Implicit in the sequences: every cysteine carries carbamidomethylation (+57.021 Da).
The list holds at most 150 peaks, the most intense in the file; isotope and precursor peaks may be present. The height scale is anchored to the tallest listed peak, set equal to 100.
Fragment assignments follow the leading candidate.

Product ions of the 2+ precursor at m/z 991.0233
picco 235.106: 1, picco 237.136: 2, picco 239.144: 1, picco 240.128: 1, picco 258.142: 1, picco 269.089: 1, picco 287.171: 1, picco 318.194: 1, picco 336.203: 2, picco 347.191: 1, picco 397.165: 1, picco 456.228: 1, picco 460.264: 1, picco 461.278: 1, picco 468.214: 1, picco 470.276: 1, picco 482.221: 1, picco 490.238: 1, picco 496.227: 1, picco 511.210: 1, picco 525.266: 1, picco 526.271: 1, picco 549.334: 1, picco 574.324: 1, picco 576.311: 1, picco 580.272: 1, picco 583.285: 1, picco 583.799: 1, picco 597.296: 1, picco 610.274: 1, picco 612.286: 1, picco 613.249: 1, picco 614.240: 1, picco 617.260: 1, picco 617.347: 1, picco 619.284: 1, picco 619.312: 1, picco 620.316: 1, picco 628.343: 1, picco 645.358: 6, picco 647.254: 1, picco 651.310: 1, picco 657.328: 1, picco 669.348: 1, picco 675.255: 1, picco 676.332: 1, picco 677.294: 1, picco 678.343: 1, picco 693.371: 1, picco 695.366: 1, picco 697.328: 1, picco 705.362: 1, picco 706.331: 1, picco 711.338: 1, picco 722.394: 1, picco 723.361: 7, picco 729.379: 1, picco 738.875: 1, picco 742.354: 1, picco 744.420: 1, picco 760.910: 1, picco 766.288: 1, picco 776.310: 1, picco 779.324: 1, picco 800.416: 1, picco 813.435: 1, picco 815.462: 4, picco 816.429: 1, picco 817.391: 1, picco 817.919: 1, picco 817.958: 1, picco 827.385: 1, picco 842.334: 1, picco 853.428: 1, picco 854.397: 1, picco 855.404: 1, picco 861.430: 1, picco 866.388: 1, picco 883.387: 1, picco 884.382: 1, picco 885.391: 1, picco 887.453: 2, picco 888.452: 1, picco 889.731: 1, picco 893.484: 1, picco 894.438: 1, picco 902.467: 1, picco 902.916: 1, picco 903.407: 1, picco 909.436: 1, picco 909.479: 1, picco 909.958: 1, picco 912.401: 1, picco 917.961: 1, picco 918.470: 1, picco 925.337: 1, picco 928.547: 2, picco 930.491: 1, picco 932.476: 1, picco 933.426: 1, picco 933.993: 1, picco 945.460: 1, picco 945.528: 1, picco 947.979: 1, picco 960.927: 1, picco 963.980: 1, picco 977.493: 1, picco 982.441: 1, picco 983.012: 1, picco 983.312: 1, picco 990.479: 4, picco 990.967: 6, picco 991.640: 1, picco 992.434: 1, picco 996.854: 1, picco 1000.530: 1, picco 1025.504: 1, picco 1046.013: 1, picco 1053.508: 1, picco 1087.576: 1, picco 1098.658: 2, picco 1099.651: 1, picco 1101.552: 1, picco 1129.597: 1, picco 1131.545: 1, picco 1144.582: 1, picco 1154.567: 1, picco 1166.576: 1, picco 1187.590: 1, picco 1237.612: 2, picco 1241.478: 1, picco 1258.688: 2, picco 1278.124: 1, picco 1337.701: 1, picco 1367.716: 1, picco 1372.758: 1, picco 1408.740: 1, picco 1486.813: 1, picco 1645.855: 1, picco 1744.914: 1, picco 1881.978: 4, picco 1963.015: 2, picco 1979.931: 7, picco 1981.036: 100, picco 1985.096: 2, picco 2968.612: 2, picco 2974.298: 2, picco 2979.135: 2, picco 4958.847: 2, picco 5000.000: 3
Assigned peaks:
ion	m/z
y3+	347.191
y5+	574.324
y6+	645.358
y7+	744.420
y8+	815.462
y9+	928.547
y11+	1098.658
y12+	1258.688
y15+	1645.855
y16+	1744.914
y17+	1881.978
b2+	237.136
b3+	336.203
b4+	496.227
b5+	610.274
b6+	723.361
b7+	883.387
b9+	1053.508
b10+	1166.576
b10++	583.799
b11+	1237.612
b11++	619.312
b15++	817.919
b17++	917.961
y2-H2O+	258.142
y6-NH3+	628.343
y17-H2O++	932.476
b3-H2O+	318.194
b6-H2O+	705.362
b6-NH3+	706.331
b13-H2O++	695.366
a9+	1025.504
parent+	1981.036
int. HVC	397.165
int. HVCN	511.210
b17++ isotope	918.470
Peptide: VHVCNICGLLAVANLAEK 99%
Elemental formula: C85H145N25O25S2
Monoisotopic mass: 1980.0285 Da
Mass error: +1.8 ppm
Bonds covered: 14 of 17
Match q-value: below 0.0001
Observed mass: 1980.032 Da

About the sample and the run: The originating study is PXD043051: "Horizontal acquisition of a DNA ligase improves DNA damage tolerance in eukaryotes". Species sampled: Adineta vaga. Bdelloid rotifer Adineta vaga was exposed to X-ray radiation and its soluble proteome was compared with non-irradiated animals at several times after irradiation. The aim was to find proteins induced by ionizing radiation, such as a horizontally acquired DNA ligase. Conditions of this sample: material: whole animal soluble protein extract. The digest was prepared with trypsin. Mass spectrometer: timsTOF Pro.